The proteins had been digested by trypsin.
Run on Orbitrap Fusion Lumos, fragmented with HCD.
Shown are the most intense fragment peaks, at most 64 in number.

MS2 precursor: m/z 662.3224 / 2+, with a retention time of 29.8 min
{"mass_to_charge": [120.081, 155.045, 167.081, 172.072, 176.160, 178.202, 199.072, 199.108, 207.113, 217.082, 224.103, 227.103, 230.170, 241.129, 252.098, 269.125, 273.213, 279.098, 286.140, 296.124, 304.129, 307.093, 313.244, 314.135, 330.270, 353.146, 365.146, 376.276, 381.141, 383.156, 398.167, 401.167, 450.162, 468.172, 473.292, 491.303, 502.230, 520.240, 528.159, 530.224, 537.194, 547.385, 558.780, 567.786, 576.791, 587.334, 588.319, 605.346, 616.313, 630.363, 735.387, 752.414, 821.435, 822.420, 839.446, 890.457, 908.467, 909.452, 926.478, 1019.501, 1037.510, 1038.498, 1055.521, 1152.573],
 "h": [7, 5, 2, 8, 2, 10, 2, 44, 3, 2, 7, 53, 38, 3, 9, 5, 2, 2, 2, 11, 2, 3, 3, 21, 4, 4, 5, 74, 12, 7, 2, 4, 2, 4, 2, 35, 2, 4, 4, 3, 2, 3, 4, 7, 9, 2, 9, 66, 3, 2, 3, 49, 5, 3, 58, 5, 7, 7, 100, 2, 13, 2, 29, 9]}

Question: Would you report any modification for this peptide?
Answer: Modified: yes (a TMT 6/10/11-plex tag on K10).

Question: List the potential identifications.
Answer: GNPESSFNDK[+229.1629]
Chance of being right: 99%
Other possibilities: none

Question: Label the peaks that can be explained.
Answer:
y6 926.48
y1 376.28
y3 605.35
y5 839.45
internal PE 227.10
y4 752.41
internal PE-CO 199.11
whole tag 230.17
y2 491.30
y7 1055.52
internal PES 314.14
y7-H2O 1037.51
b4-NH3 381.14
internal PES-H2O 296.12
b3-NH3 252.10
y8++ 576.79
y3-NH3 588.32
y8 1152.57
b2 172.07
y6-H2O 908.47
y8-H2O++ 567.79
y6-NH3 909.45
immonium F 120.08
b3 269.13
y5-H2O 821.44
b2-NH3 155.05
b5-NH3 468.17
internal PESS 401.17
y4-NH3 735.39
y5-NH3 822.42
a3 241.13
internal ES-H2O 199.07
y2-H2O 473.29
b4 398.17
y7-NH3 1038.50
internal ES 217.08
y3-H2O 587.33

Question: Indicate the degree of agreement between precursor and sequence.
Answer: The theoretical value, m/z 662.3226, yields a relative error of -0.2 ppm.